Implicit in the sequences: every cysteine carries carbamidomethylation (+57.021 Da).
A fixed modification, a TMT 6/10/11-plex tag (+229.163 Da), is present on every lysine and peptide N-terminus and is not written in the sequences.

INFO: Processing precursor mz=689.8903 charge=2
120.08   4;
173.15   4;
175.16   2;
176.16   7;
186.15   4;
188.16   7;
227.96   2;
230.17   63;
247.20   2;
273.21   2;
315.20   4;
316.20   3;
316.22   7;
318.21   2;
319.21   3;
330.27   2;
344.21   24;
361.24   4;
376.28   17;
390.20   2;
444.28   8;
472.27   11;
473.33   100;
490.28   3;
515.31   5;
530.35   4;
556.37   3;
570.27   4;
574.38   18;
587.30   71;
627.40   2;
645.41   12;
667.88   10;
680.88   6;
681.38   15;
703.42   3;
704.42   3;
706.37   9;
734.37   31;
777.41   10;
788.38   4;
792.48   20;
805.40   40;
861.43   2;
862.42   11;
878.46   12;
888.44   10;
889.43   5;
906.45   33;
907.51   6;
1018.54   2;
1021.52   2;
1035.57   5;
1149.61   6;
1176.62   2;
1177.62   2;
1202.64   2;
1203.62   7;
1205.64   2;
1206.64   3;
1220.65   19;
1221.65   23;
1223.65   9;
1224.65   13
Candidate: NQDFATPK
Confidence: 0.99
Mods: only the fixed ones
Molecular formula: C56[13C]8H101N13[15N]2O18
Mass error: +0.2 ppm
Taxon: Drosophila melanogaster
Interpreted peaks: 120.08 Imm-F; 230.17 intact tag; 316.22 a1; 344.21 b1; 376.28 y1; 444.28 a2; 472.27 b2; 473.33 y2; 556.37 y3-H2O; 570.27 b3-NH3; 574.38 y3; 587.30 b3; 627.40 y4-H2O; 645.41 y4; 680.88 parent-H2O 2+; 681.38 parent-NH3 2+; 706.37 a4; 734.37 b4; 777.41 a5; 788.38 b5-NH3; 792.48 y5; 805.40 b5; 878.46 a6; 888.44 b6-H2O; 889.43 b6-NH3; 906.45 b6; 907.51 y6; 1018.54 y7-NH3; 1035.57 y7

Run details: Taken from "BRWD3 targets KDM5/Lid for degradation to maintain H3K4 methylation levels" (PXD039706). The sample derives from Drosophila melanogaster. Protease for the digest: trypsin. Recorded with HCD fragmentation (instrument: Orbitrap Fusion).